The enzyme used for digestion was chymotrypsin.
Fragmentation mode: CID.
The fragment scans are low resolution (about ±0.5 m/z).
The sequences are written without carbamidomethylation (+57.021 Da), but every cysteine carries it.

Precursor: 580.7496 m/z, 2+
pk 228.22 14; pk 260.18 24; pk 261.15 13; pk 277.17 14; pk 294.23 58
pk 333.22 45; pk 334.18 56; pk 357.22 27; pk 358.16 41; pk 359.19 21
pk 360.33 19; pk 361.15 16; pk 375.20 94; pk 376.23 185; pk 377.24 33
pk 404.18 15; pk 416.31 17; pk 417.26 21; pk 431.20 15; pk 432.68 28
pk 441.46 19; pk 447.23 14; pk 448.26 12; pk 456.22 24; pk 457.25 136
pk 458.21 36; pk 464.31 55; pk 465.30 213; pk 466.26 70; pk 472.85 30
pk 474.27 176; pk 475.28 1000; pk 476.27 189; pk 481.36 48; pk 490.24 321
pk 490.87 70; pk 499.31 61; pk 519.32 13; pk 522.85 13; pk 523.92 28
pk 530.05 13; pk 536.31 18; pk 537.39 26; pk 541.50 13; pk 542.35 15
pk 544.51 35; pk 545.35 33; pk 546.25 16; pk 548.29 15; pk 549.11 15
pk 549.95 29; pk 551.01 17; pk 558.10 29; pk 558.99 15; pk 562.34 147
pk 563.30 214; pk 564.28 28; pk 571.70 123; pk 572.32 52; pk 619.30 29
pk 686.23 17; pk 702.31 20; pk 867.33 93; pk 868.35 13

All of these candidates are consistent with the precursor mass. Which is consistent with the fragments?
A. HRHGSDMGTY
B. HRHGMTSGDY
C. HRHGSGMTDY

B, that is, HRHGMTSGDY.

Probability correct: 99%
Peak labels:
- 490.24: b9 2+
- 571.70: prec-H2O 2+
- 867.33: y8
- 294.23: b2
- 619.30: b5
- 868.35: y8 isotope